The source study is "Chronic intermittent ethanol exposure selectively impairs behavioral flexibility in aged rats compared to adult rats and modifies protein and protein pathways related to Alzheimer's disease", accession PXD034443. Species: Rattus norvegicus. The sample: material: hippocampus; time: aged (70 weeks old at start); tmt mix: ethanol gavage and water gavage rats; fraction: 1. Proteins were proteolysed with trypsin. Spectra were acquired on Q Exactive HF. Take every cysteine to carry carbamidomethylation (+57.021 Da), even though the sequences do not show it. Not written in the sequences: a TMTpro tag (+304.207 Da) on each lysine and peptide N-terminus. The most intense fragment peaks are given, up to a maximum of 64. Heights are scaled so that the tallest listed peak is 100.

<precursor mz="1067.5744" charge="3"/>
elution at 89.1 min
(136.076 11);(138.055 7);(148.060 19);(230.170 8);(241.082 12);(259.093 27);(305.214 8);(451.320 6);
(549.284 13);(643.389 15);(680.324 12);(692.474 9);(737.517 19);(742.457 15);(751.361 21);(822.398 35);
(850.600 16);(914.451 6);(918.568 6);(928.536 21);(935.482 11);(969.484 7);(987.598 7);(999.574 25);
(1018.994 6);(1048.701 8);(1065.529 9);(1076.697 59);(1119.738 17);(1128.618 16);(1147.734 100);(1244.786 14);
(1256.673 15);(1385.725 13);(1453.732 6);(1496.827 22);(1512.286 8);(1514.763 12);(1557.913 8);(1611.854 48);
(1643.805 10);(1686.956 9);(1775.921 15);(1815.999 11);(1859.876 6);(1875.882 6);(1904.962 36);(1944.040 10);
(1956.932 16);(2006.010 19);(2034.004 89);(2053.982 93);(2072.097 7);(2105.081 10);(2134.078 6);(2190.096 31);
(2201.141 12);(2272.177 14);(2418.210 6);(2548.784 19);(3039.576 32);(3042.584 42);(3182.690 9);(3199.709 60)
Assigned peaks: y6+ (643.389) | y7+ (742.457) | y8+ (928.536) | y9+ (999.574) | y10+ (1128.618) | y11+ (1256.673) | y12+ (1385.725) | y13+ (1514.763) | y14+ (1643.805) | y14++ (822.398) | y16+ (1859.876) | y17+ (1956.932) | y18+ (2053.982) | b1+ (737.517) | b2+ (850.600) | b4+ (1076.697) | b5+ (1147.734) | b6+ (1244.786) | b9+ (1557.913) | b10+ (1686.956) | b11+ (1815.999) | a4+ (1048.701) | a5+ (1119.738) | EE-H2O internal (241.082) | EE internal (259.093) | tag ion (305.214)
Assignment: KLPEAPPSEEEEQEAWVNALLGR, 0.99
Mods: only the fixed ones; Precursor mass error: +0.1 ppm; Share of listed intensity explained: 47%; Bonds covered: 15 of 22; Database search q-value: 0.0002; Protein: Testis expressed 2 (Tex2, G3V9L1); Residues: 805-827; Taxon: Rattus norvegicus; Neutral mass: 3199.701 Da